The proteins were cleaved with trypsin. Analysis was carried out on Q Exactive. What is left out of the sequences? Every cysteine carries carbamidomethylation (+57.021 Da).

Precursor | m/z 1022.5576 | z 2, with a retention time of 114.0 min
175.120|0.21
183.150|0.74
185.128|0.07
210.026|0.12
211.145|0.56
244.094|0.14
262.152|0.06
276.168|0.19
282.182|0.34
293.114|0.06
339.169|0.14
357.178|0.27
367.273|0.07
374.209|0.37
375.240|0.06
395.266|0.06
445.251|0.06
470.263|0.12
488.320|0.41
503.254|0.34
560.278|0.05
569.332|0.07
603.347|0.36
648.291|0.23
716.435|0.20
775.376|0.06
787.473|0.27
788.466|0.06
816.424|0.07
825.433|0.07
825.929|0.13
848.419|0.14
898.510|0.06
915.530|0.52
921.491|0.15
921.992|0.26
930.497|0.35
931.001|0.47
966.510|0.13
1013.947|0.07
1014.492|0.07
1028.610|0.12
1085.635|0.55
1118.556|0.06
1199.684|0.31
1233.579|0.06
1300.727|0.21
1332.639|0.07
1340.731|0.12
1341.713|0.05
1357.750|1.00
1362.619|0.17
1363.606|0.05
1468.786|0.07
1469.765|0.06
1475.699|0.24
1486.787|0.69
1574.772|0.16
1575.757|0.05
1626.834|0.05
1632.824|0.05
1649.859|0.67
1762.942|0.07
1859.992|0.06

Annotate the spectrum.
175.120: y1 +R, 276.168: y2 +T, 375.240: y3 +V, 488.320: y4 +L, 603.347: y5 +D, 716.435: y6 +I, 787.473: y7 +A, 915.530: y8 +Q, 1028.610: y9 +I, 1085.635: y10 +G, 1199.684: y11 +N, 1300.727: y12 +T, 1357.750: y13 +G, 1486.787: y14 +E, 1649.859: y15 +Y, 825.433: y15^2, 1762.942: y16 +I, 1859.992: y17 +P, 930.497: y17^2, 185.128: b2 +IA, 282.182: b3 +P, 395.266: b4 +I, 898.510: y8-17, 1340.731: y13-17, 1468.786: y14-18, 1469.765: y14-17, 1632.824: y15-17, 816.424: y15-18^2, 921.491: y17-18^2, 921.992: y17-17^2, 367.273: a4, 183.150: int(PI-28), 211.145: int(PI), 293.114: int(YE), 374.209: int(PIY), 503.254: int(PIYE), 560.278: int(PIYEG), 825.929: y15^2 13C, 931.001: y17^2 13C

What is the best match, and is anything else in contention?
IAPIYEGTNGIQAIDLVTR
Certainty: confident
Lower-ranked matches: nothing close
Likely interfering peptide: ENLLVIEDAAQSIGGSQDGK/2 at m/z 1022.51, with 244.094: b2, 357.178: b3, 470.263: b4, 569.332: b5, 848.419: y9, 1233.579: y13, 1362.619: y14, 1475.699: y15, 1574.772: y16